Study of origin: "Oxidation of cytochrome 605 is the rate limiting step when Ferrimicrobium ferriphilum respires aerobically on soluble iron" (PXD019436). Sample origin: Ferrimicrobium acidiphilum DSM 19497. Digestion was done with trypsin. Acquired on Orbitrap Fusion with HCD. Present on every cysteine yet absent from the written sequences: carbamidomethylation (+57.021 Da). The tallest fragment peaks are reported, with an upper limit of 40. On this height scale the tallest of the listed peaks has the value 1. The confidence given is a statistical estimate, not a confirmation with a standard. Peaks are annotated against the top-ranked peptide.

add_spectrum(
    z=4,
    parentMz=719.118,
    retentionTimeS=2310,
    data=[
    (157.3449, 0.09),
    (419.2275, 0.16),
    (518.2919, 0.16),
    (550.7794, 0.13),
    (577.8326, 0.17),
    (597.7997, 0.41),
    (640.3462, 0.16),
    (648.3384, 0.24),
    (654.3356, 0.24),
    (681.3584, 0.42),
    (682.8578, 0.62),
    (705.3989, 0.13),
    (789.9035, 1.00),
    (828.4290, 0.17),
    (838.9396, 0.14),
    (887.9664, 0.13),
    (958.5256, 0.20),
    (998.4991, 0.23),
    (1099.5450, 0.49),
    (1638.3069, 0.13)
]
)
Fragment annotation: y4 419.23, y5 518.29, b11++ 597.80, y12++ 648.34, b12++ 654.34, y6 681.36, b13++ 682.86, b15++ 789.90, b17++ 887.97, y9 998.50, y10 1099.55
Call: VTHTLHVDSFGLGVDPVTGM[+15.9949]LYVTNGK [strong]
Chemical formula: C128H201N33O40S
Calculated mass: 2872.4429 Da
Bond coverage: 9 of 26
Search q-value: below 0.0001
From protein: YncE family protein (FEAC_11740, A0A0D8FUT1)
Protein positions: 92-118
Taxon: Ferrimicrobium acidiphilum
Precursor neutral mass: 2872.443 Da
Order not shown by the fragments: V1-G11, V14-D15, P16-V17, G19-L21, T24-K27